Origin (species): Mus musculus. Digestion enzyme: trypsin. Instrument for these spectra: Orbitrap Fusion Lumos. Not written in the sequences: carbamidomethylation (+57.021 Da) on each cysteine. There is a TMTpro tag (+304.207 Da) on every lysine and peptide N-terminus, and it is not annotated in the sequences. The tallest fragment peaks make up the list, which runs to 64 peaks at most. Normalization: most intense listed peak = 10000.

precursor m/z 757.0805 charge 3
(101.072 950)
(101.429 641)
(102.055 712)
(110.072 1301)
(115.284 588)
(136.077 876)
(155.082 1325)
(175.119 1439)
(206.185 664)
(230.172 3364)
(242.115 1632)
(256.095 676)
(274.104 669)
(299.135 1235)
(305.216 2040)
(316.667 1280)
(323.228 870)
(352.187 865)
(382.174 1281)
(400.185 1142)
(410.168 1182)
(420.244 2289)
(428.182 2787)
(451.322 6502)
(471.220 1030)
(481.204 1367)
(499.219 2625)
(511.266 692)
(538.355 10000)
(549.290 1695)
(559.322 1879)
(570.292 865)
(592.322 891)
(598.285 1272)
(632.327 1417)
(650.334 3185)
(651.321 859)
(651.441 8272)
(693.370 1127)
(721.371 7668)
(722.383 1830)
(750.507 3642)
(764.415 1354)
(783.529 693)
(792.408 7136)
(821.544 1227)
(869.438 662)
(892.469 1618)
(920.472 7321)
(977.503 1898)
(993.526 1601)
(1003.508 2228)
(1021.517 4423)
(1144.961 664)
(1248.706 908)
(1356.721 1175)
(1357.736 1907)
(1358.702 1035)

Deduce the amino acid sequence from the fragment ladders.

Precursor m/z 757.0805 at 3+ works out to 2268.220 Da neutral mass.

y series read C-terminus first; origin at water plus a proton (19.018):
y1 451.322: +432.304 = K(+304.21)
y2 538.355: +87.033 = S
y3 651.441: +113.086 = L/I
y4 750.507: +99.066 = V
y5 821.544: +71.037 = A
y? 1248.706: +427.162 = a gap of unknown composition
Remainder from the last y ion to MH+: 1020.52 = a gap of unknown composition

b ladder, read from the N-terminal end, beginning with a proton (1.007):
b1 420.244: +419.237 = D with the terminal +304.21
b2 549.290: +129.046 = E
b3 650.334: +101.044 = T
b4 721.371: +71.037 = A
b5 792.408: +71.037 = A
b6 920.472: +128.064 = Q
b7 1021.517: +101.045 = T

Together the steps give DETAAQT[gap 427.162]AVLSK, with each open stretch written as its mass. Mass does not tell L from I, so L stands for either.

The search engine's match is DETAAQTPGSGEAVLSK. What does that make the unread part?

427.162 = PGSGE (calculated 427.170)
Its calculated mass is 2268.209 Da, and the precursor gives 2268.220.

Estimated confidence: 99%
Ions assigned: immonium Q 101.072 | immonium E 102.055 | PG internal 155.082 | PGS internal 242.115 | SGE-H2O internal 256.095 | SGE internal 274.104 | PGSG internal 299.135 | whole tag 305.216 | b1 420.244 | PGSGE internal 428.182 | y1 451.322 | PGSGEA internal 499.219 | y2 538.355 | b2 549.290 | b3-H2O 632.327 | b3 650.334 | y3 651.441 | b4 721.371 | y4 750.507 | a5 764.415 | b5 792.408 | y5 821.544 | a6 892.469 | b6 920.472 | a7 993.526 | b7-H2O 1003.508 | b7 1021.517 | y10 1248.706